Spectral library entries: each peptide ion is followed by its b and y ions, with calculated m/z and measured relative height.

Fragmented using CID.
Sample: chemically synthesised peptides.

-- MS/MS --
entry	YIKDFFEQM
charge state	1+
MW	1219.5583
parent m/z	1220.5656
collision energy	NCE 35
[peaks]
[1071.5145,10000] [b8]
[667.3450,6538] [b5]
[944.4182,6484] [y7]
[943.4560,6113] [b7]
[814.4134,3567] [b6]
[520.2766,1320] [b4]
[701.2963,732] [y5]
[554.2279,400] [y4]
[1057.5023,386] [y8]
[405.2496,288] [b3]
[407.1595,253] [y3]
[816.3232,228] [y6]

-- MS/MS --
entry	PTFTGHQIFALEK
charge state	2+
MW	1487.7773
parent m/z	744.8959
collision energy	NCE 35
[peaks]
[645.8457,10000] [y11^2+]
[1042.5680,7261] [y9]
[985.5466,6396] [y8]
[607.3218,5620] [b11^2+]
[607.3450,5620] [y5]
[1213.6365,5166] [b11]
[696.3695,4958] [y12^2+]
[671.8431,4346] [b12^2+]
[848.4876,4192] [y7]
[1100.5524,4165] [b10]
[1143.6157,3975] [y10]
[720.4291,3843] [y6]
[641.3042,3589] [b6]
[882.4468,3564] [b8]
[1342.6790,3560] [b12]
[769.3628,2878] [b7]
[550.7798,2644] [b10^2+]
[1029.5153,2593] [b9]
[460.2766,2585] [y4]
[389.2395,2455] [y3]
[572.3115,2312] [y10^2+]
[1290.6841,2124] [y11]
[493.2769,1757] [y8^2+]
[521.7877,1360] [y9^2+]
[276.1554,1157] [y2]
[447.2238,878] [b4]
[515.2612,862] [b9^2+]
[504.2453,837] [b5]
[385.1850,654] [b7^2+]
[1391.7318,496] [y12]
[346.1761,484] [b3]
[321.1557,178] [b6^2+]

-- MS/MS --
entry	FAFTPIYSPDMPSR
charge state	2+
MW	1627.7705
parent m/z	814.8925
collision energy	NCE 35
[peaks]
[1162.5562,10000] [y10]
[702.3239,2522] [y6]
[789.3560,2288] [y7]
[467.2289,2100] [b4]
[632.3055,2078] [y11^2+]
[952.4193,1813] [y8]
[581.7817,1250] [y10^2+]
[927.4611,1215] [b8]
[741.3583,980] [y13^2+]
[1263.6038,923] [y11]
[366.1812,909] [b3]
[705.8397,842] [y12^2+]
[359.2037,754] [y3]
[1270.5813,655] [b11]
[677.3657,632] [b6]
[490.2442,604] [y4]
[840.4291,597] [b7]
[1065.5034,443] [y9]
[1139.5408,408] [b10]
[605.2712,299] [y5]
[1410.6722,172] [y12]
[1454.6660,126] [b13]
[564.2817,93] [b5]
[395.1816,74] [y7^2+]
[1024.5138,38] [b9]
[262.1510,38] [y2]
[1481.7094,27] [y13]
[533.2553,22] [y9^2+]
[1367.6340,19] [b12]

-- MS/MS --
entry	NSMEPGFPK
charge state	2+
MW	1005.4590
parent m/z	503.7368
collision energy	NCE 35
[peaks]
[545.3082,10000] [y5]
[805.3913,9990] [y7]
[674.3508,8281] [y6]
[763.3079,5981] [b7]
[244.1656,5625] [y2]
[462.1653,5239] [b4]
[333.1227,2959] [b3]
[202.0822,2954] [b2]
[446.7153,1429] [y8^2+]
[403.1993,866] [y7^2+]
[391.2340,457] [y3]
[892.4233,398] [y8]
[860.3607,307] [b8]
[616.2396,204] [b6]
[448.2554,178] [y4]
[147.1128,126] [y1]
[559.2181,97] [b5]
[273.1577,55] [y5^2+]
[337.6790,32] [y6^2+]
[224.6314,14] [y4^2+]

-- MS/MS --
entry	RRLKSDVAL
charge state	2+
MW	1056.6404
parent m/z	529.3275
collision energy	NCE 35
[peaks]
[378.7274,10000] [b6^2+]
[463.7802,1527] [b8^2+]
[428.2616,597] [b7^2+]
[277.6979,265] [b4^2+]
[855.5159,149] [b7]
[426.2935,141] [b3]
[313.2095,137] [b2]
[632.3614,95] [y6]
[203.1390,90] [y2]
[321.2139,87] [b5^2+]
[745.4454,83] [y7]
[756.4475,64] [b6]
[373.2263,60] [y7^2+]
[302.2074,56] [y3]
[504.2664,50] [y5]
[554.3885,45] [b4]
[901.5466,38] [y8]
[316.6843,16] [y6^2+]
[926.5530,12] [b8]
[641.4205,4] [b5]
[417.2344,3] [y4]

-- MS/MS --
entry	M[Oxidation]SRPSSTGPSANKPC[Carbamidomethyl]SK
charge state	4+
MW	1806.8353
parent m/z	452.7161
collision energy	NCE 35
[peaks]
[494.7477,10000] [y9^2+]
[523.2584,6875] [y10^2+]
[330.1675,4556] [y9^3+]
[554.2739,3601] [y16^3+]
[554.5839,3601] [b16^3+]
[573.7822,3301] [y11^2+]
[349.1747,2302] [y10^3+]
[446.2213,1821] [y8^2+]
[491.2282,1672] [y4]
[525.2632,1614] [y15^3+]
[525.5732,1614] [b15^3+]
[382.8572,1515] [y11^3+]
[410.6845,1422] [b8^2+]
[617.2982,1345] [y12^2+]
[402.7053,1070] [y7^2+]
[575.2606,987] [b5]
[473.2295,871] [y14^3+]
[662.2927,817] [b6]
[331.6500,714] [b6^2+]
[382.1738,559] [b7^2+]
[288.1339,538] [b5^2+]
[763.3403,529] [b7]
[391.1758,370] [b3]
[820.3618,359] [b8]
[367.1867,345] [y6^2+]
[411.8679,333] [y12^3+]
[660.8143,332] [y13^2+]
[502.7269,236] [b10^2+]
[709.3406,188] [y14^2+]
[804.4033,162] [y7]
[235.0747,150] [b2]
[619.3232,145] [y5]
[244.6179,130] [b4^2+]
[147.1128,109] [y1]
[196.0916,97] [b3^2+]
[459.2109,96] [b9^2+]
[268.8059,91] [y7^3+]
[246.1178,85] [y4^2+]
[538.2455,75] [b11^2+]
[733.3661,74] [y6]
[310.1653,59] [y5^2+]
[234.1448,52] [y2]
[207.1126,51] [y5^3+]
[297.8166,40] [y8^3+]
[595.2670,25] [b12^2+]
[659.3145,22] [b13^2+]
[988.4880,15] [y9]
[197.5914,14] [y3^2+]
[1075.4836,13] [b11]

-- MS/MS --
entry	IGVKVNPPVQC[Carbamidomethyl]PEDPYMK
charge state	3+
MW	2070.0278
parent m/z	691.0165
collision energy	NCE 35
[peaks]
[682.3047,10000] [y11^2+]
[879.3917,6147] [y7]
[730.8311,4502] [y12^2+]
[596.8290,3652] [b11^2+]
[611.3875,3425] [b6]
[1039.4224,3154] [y8]
[538.2694,3108] [y4]
[904.5615,2854] [b9]
[767.3901,2822] [b14^2+]
[584.2441,2805] [y9^2+]
[520.2148,2294] [y8^2+]
[516.8137,1669] [b10^2+]
[653.2963,1552] [y5]
[837.3867,1483] [y14^2+]
[440.1995,1479] [y7^2+]
[1032.6200,1080] [b10]
[708.4403,994] [b7]
[645.3553,905] [b12^2+]
[452.7844,878] [b9^2+]
[709.8766,877] [b13^2+]
[1192.6506,834] [b11]
[398.2762,814] [b4]
[403.2502,750] [b8^2+]
[354.7238,721] [b7^2+]
[497.3446,716] [b5]
[1167.4810,650] [y9]
[782.3389,633] [y6]
[633.7783,580] [y10^2+]
[391.6731,571] [y6^2+]
[441.2166,517] [y3]
[962.9684,485] [b17^2+]
[979.4791,446] [y17^2+]
[805.4930,430] [b8]
[327.1518,367] [y5^2+]
[901.4342,276] [y15^2+]
[270.1812,217] [b3]
[787.8525,164] [y13^2+]
[278.1533,136] [y2]
[249.1759,94] [b5^2+]
[221.1120,79] [y3^2+]
[306.1974,26] [b6^2+]
[1289.7035,25] [b12]
[1266.5493,22] [y10]
[1363.6021,19] [y11]

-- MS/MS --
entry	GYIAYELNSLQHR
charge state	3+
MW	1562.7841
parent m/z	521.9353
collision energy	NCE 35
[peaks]
[672.3569,10000] [y11^2+]
[615.8149,8823] [y10^2+]
[580.2964,3462] [y9^2+]
[334.1761,1134] [b3]
[221.0921,950] [b2]
[405.2133,622] [b4]
[498.7647,521] [y8^2+]
[377.7014,201] [y6^2+]
[434.2434,147] [y7^2+]
[568.2766,120] [b5]
[440.2365,50] [y3]
[697.3192,40] [b6]
[320.6799,34] [y5^2+]
[810.4033,31] [b7]
[640.3525,29] [y5]
[220.6219,26] [y3^2+]
[175.1190,21] [y1]
[312.1779,20] [y2]
[277.1639,19] [y4^2+]
[754.3954,14] [y6]
[695.3435,11] [b12^2+]
[553.3205,9] [y4]
[924.4462,4] [b8]
[156.5926,2] [y2^2+]
[1124.5623,2] [b10]
[1011.4782,2] [b9]
[996.5221,2] [y8]
[1159.5854,1] [y9]